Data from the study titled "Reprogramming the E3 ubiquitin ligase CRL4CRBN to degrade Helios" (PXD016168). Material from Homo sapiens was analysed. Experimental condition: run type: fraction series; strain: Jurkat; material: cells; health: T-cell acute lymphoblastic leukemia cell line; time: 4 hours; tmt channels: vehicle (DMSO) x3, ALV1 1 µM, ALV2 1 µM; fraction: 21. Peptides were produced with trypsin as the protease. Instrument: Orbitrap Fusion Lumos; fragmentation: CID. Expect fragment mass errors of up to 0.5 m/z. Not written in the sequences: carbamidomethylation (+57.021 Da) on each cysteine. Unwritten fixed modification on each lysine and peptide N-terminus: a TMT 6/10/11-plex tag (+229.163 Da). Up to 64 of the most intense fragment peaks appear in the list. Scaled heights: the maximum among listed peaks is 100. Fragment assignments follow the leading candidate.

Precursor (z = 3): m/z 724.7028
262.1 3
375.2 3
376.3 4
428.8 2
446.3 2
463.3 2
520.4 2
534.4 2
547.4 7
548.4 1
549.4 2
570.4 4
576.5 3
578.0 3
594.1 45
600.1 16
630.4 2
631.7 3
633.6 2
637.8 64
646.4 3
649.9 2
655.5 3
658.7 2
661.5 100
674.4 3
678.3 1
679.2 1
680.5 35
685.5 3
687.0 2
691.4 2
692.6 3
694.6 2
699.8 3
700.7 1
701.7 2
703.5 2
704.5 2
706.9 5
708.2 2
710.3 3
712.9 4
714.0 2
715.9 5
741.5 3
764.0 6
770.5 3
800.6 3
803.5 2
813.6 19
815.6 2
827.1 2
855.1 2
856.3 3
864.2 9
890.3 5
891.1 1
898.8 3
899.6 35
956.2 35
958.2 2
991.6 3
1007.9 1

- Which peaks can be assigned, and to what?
  y3	262.1
y4	375.2
y5	446.3
y6	547.4
y6 isotope	548.4
b9^2	578.0
y7	646.4
b12^2	764.0
b13^2	813.6
b6	856.3
b14^2	864.2
b15^2	899.6
b16^2	956.2
b17^2	991.6

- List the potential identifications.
  FGGEHVPNSPFQVTALAGD
Probability correct: 0.99

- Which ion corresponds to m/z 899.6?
  mz=899.6; ion=b15^2; description=the first 15 residues (FGGEHVPNSPFQVTA), charge 2+